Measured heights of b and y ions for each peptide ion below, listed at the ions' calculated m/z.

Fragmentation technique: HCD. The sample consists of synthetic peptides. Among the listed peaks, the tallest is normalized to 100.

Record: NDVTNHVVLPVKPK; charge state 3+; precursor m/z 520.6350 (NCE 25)
230.0771	44	b2
244.1656	13	y2
284.6945	42	y5²⁺
329.1456	19	b3
341.1512	4	b6²⁺
341.2365	8	y6²⁺
372.2605	4	y3
390.6854	10	b7²⁺
440.2196	9	b8²⁺
471.3289	3	y4
496.7616	7	b9²⁺
508.8344	5	y9²⁺
565.8558	11	y10²⁺
568.3817	100	y5
616.3797	85	y11²⁺
665.9139	95	y12²⁺
681.2951	6	b6
681.4658	21	y6
723.4274	31	y13²⁺
780.3635	10	b7
780.5342	20	y7
879.4319	25	b8
879.6026	4	y8
992.5160	9	b9

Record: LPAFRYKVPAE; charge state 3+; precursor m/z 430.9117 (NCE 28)
148.0604	9	y1
211.1441	1	b2
219.0975	3	y2
316.1503	37	y3
415.2187	3	y4
431.7427	7	y7²⁺
488.2924	1	b8²⁺
505.2769	3	y8²⁺
540.7955	24	y9²⁺
572.3373	1	b10²⁺
589.3218	100	y10²⁺
706.3770	1	y6
748.4141	1	b6
862.4781	25	y7
975.5775	1	b8
1009.5466	1	y8
1080.5836	1	y9

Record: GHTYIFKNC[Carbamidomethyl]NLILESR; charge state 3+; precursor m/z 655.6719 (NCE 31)
175.1190	16	y1
195.0876	100	b2
262.1510	30	y2
296.1353	24	b3
391.1936	15	y3
459.1987	6	b4
504.2776	46	y4
572.2827	7	b5
617.3617	51	y5
623.8323	6	y10²⁺
697.3665	17	y11²⁺
719.3511	5	b6
730.4457	25	y6
835.4402	19	y13²⁺
844.4887	9	y7
885.9640	15	y14²⁺
1004.5193	16	y8
1118.5623	28	y9
1393.7256	5	y11